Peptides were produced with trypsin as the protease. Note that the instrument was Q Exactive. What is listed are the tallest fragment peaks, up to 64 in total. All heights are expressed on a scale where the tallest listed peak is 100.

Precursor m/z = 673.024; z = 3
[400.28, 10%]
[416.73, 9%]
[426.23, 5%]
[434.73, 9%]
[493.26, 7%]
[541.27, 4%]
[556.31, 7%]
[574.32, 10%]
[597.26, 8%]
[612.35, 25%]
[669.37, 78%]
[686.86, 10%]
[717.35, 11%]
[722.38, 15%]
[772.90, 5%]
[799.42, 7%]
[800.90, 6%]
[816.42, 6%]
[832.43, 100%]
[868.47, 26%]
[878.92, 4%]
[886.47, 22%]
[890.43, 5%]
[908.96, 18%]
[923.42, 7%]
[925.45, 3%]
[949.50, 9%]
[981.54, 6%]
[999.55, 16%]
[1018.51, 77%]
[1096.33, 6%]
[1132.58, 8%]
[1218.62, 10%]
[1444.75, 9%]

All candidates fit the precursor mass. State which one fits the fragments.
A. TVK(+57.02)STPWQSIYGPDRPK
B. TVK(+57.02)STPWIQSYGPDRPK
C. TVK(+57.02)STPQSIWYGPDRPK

Result: C, TVK(+57.02)STPQSIWYGPDRPK.

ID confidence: very likely
Explained peaks: 416.73 y7++, 434.73 b8-H2O++, 556.31 b5-H2O, 574.32 b5, 612.35 y5, 669.37 y6, 722.38 y12++, 772.90 y13++, 799.42 b7, 816.42 y14++, 832.43 y7, 868.47 b8-H2O, 886.47 b8, 908.96 y15++, 949.50 y16-H2O++, 981.54 b9-H2O, 999.55 b9, 1018.51 y8, 1218.62 y10